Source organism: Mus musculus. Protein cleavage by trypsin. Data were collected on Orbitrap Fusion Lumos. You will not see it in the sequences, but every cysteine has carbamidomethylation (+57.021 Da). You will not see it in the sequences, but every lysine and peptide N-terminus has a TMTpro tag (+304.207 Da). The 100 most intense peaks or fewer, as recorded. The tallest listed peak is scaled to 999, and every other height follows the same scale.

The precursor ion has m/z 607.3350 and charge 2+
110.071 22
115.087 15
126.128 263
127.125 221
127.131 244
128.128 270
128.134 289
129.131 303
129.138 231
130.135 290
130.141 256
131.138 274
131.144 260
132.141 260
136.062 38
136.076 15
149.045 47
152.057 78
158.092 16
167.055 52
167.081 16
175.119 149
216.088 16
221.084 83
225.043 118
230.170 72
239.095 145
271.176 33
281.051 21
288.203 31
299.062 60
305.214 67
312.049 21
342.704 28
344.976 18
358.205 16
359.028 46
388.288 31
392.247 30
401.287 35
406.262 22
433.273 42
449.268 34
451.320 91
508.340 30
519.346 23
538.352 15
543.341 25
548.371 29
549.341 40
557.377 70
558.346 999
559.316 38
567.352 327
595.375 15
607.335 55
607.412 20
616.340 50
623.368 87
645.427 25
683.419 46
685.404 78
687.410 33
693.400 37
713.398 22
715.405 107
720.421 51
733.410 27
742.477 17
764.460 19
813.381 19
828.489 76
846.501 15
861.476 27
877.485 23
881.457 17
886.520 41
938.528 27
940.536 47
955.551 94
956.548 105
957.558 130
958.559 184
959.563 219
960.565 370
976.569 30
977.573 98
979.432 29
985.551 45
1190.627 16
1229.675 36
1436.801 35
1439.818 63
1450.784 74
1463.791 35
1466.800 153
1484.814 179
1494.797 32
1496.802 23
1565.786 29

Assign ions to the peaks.
y1 +R = 175.119; y2 +L = 288.203; y3 +I = 401.287; y5 +GV = 557.377; b1 +Q = 433.273; b5 = 813.381; y1-NH3 = 158.092; y2-NH3 = 271.176; y7-H3PO4 = 683.419; b3-H3PO4 = 559.316; b4-H3PO4 = 616.340; b5-H3PO4 = 715.405; b6-H3PO4 = 828.489; parent-H3PO4^2 = 558.346; parent^2 = 607.335; cleaved tag = 305.214; tag reporter = 126.128; tag reporter = 127.125; tag reporter = 127.131; tag reporter = 128.128; tag reporter = 128.134; tag reporter = 129.131; tag reporter = 129.138; tag reporter = 130.135; tag reporter = 130.141; tag reporter = 131.138; tag reporter = 131.144; tag reporter = 132.141

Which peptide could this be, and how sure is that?
QGS[Phospho]GVILR (confidence 0.99)

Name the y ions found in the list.
y1, y2, y3 and y5.

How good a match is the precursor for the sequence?
Error +0.2 ppm vs. calculated m/z 607.3349.